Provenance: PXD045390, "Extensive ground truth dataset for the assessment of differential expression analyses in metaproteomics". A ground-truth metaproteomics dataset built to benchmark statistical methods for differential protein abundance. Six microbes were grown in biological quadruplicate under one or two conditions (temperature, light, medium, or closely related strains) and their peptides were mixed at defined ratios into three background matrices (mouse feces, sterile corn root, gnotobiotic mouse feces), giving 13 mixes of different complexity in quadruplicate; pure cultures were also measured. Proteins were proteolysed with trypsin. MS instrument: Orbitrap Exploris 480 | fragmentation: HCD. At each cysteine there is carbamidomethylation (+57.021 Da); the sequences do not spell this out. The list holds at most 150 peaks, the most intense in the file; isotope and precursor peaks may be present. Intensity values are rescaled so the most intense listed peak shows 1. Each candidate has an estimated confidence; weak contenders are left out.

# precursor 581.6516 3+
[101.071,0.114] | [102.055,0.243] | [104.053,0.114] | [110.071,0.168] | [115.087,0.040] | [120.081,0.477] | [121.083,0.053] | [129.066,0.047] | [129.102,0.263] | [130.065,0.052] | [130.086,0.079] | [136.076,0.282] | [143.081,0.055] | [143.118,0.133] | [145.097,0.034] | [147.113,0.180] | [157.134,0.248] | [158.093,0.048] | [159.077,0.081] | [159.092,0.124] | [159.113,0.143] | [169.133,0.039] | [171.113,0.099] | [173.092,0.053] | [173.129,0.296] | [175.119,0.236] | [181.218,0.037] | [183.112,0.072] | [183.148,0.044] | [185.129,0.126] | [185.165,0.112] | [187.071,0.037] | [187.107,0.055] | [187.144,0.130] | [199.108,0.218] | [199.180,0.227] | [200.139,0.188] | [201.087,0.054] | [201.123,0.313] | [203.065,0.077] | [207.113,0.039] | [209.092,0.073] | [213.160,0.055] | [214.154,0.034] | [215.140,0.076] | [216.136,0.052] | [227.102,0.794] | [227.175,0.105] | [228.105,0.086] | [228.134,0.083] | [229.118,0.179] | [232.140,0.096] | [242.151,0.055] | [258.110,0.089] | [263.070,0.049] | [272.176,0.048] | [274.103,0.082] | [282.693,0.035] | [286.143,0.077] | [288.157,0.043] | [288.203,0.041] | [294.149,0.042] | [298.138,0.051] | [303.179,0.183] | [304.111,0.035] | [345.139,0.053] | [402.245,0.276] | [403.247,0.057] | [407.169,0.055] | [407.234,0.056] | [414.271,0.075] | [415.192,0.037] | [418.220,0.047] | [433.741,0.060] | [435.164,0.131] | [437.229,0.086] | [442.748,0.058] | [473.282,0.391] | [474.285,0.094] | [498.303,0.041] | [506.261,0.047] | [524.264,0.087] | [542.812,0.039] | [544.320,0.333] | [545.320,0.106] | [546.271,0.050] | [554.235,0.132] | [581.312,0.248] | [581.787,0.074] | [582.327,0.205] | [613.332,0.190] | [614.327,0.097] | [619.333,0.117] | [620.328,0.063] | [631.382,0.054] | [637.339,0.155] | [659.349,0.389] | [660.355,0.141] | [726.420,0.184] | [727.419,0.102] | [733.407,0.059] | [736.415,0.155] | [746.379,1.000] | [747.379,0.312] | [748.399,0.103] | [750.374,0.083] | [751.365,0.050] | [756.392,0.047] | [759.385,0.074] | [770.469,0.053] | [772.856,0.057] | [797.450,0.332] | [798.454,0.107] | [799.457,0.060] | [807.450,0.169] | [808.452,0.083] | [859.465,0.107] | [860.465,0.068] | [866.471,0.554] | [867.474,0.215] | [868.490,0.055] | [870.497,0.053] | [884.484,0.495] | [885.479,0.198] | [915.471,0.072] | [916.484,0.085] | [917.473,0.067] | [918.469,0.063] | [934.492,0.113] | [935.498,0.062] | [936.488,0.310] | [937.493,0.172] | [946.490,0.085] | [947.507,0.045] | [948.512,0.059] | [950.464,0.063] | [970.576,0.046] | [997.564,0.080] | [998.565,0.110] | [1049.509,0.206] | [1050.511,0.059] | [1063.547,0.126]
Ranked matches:
- LRLDDLASISDAAVAGR (0.99)
Elemental formula: C73H127N23O26; Precursor mass error: +0.4 ppm; Intensity explained: 39%; Bonds covered: 13 of 16; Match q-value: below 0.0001; Measured neutral mass: 1741.933 Da; Order not shown by the fragments: L1-D4
Assignments:
158.093 y1-NH3
175.119 y1
228.134 int VAG
232.140 y2
242.151 int AAV
258.110 int DAA
274.103 int SDA
288.157 int SIS
303.179 y3
345.139 int SDAA
402.245 y4
403.247 y4 isotope
433.741 b8-H2O²⁺
442.748 b8²⁺
473.282 y5
474.285 y5 isotope
498.303 b4
542.812 b10²⁺
544.320 y6
545.320 y6 isotope
613.332 b5
614.327 y13-H2O²⁺
659.349 y7
660.355 y7 isotope
726.420 b6
727.419 b6 isotope
746.379 y8
747.379 y8 isotope
797.450 b7
798.454 b7 isotope
799.457 b7 2nd isotope
859.465 y9
860.465 y9 isotope
866.471 b8-H2O
867.474 b8-H2O isotope
884.484 b8
885.479 b8 isotope
946.490 y10
997.564 b9